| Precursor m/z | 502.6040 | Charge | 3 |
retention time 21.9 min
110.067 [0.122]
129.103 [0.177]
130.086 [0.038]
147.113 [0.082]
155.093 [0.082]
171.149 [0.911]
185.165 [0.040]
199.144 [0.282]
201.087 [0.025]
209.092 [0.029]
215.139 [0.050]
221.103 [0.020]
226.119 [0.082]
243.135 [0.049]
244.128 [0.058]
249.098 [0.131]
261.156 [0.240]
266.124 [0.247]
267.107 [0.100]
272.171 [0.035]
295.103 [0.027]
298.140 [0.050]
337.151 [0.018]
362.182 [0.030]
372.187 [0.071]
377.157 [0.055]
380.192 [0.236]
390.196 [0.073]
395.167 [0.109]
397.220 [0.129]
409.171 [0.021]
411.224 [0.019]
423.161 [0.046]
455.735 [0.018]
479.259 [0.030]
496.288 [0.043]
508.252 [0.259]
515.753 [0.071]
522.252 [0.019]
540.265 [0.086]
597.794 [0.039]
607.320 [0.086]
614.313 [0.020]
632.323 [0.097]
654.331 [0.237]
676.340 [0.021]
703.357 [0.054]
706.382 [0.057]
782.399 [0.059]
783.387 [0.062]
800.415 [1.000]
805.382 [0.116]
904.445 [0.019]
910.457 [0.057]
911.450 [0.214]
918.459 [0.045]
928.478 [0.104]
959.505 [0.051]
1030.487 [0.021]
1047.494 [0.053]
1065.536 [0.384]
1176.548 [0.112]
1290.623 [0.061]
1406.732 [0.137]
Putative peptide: VVIEHQPAELENK 0.99
Modifications: none
Formula: C66H108N18O22
Protein's organism: Sordaria macrospora
Assigned peaks: 147.113 = y1 | 261.156 = y2 | 390.196 = y3 | 632.323 = y5 | 703.357 = y6 | 800.415 = y7 | 928.478 = y8 | 1065.536 = y9 | 597.794 = y10++ | 654.331 = y11++ | 1406.732 = y12 | 199.144 = b2 | 706.382 = b6 | 129.103 = y1-H2O | 130.086 = y1-NH3 | 244.128 = y2-NH3 | 372.187 = y3-H2O | 243.135 = y4-H2O++ | 614.313 = y5-H2O | 782.399 = y7-H2O | 783.387 = y7-NH3 | 910.457 = y8-H2O | 911.450 = y8-NH3 | 455.735 = y8-H2O++ | 1176.548 = y10-H2O | 1290.623 = y11-NH3 | 171.149 = a2 | 201.087 = internal AE | 226.119 = internal QP | 249.098 = internal EH-H2O | 266.124 = internal HQ | 267.107 = internal EH | 298.140 = internal PAE | 362.182 = internal IEH-H2O | 377.157 = internal EHQ-H2O | 380.192 = internal IEH | 395.167 = internal EHQ | 411.224 = internal PAEL | 479.259 = internal VIEH | 508.252 = internal IEHQ | 540.265 = internal PAELE

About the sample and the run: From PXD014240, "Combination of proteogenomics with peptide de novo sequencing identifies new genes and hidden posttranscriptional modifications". Taxon: Sordaria macrospora. Proteolytic enzyme: trypsin.